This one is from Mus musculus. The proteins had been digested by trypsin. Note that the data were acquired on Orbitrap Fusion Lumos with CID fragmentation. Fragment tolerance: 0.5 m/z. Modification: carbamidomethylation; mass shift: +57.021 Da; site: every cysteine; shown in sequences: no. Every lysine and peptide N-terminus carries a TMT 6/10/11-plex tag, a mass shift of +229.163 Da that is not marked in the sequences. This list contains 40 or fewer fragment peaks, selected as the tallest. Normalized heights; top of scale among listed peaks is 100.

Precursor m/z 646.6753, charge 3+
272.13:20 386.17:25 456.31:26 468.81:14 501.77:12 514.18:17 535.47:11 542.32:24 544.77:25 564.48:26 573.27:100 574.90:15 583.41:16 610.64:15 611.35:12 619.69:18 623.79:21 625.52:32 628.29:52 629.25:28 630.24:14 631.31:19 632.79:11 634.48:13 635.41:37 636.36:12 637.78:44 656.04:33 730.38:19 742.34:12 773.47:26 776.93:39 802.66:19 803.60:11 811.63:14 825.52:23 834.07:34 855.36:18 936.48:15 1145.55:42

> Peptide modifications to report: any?
Yes, the peptide has oxidation on M7.

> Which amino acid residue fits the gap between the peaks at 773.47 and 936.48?
Measured gap 163.01 versus residue mass 163.06: a match to tyrosine (Y).

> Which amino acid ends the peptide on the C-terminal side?
That is arginine (R).

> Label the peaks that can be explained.
272.13	y2 +PR
386.17	y3 +N
514.18	y4 +Q
628.29	y5 +N
855.36	y7 +NL
501.77	y8^2 +M(ox)
583.41	y9^2 +Y
742.34	y12^2 +PGY
456.31	b2 +LL
773.47	b5 +PGY
936.48	b6 +Y
542.32	b7^2 +M(ox)
656.04	b9^2 +NL
776.93	b11^2 +NQ
834.07	b12^2 +N
611.35	y5-NH3
629.25	y5 iso1

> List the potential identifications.
  LLPGYYM(ox)NLNQNPR (high)

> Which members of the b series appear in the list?
b2, b5, b6, b7, b9, b11 and b12.

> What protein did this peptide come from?
Phosphatidylinositol 4-phosphate 5-kinase type-1 alpha (Pip5k1a, P70182), residues 192 to 205 (other genes whose proteins hold it: 2).

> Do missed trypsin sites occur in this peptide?
It has none.